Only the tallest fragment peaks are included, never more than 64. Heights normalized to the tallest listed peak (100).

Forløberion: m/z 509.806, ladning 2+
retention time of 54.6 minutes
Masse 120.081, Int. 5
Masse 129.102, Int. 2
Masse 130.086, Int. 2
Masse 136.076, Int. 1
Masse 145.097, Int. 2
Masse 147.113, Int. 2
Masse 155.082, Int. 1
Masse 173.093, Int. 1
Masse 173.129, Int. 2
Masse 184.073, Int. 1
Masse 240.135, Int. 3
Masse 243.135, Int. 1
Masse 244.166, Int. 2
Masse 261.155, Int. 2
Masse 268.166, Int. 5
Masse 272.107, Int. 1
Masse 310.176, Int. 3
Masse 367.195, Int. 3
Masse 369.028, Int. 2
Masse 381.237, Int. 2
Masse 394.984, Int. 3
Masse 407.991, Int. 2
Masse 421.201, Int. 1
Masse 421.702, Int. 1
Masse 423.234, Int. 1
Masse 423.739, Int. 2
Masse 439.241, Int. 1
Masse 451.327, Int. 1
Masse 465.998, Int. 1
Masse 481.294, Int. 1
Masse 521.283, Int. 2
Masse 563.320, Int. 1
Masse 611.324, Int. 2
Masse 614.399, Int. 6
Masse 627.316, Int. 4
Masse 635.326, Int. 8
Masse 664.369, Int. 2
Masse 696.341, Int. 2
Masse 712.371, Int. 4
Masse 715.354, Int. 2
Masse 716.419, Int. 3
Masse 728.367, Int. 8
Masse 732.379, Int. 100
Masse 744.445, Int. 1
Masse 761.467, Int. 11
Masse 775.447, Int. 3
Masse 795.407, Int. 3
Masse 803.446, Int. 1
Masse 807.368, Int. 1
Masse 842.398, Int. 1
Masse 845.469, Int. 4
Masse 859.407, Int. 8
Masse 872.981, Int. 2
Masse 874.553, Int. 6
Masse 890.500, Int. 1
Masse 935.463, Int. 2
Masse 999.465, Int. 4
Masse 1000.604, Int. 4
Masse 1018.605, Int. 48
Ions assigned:
imm. F: 120.08
y1-H2O: 129.10
y1-NH3: 130.09
y1: 147.11
b3-H2O: 240.14
y2: 244.17
y6²⁺: 381.24
y8²⁺: 481.29
y5: 614.40
y6-NH3: 744.45
y6: 761.47
b7: 775.45
y7: 874.55
prec: 1018.61
Leading candidate: GSLFLRTPK (fairly confident, 90%)
Modified residues: none
Molecular formula: C47H79N13O12
Calculated monoisotopic mass: 1017.5971 Da
Matched intensity: 30%
Bond coverage: 6 of 8
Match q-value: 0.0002
Species: Homo sapiens
Measured neutral mass: 1017.597 Da

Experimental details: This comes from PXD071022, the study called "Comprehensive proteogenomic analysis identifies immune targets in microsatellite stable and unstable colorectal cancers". Sample: Homo sapiens. Recorded for this sample: material: primary tumor tissue (colon); clinical group: gastrointestinal stromal tumor; extract: HLA class I peptides (W6/32 immunoprecipitation). No protease step here; the peptides were measured undigested. The mass spectrometer was Orbitrap Ascend.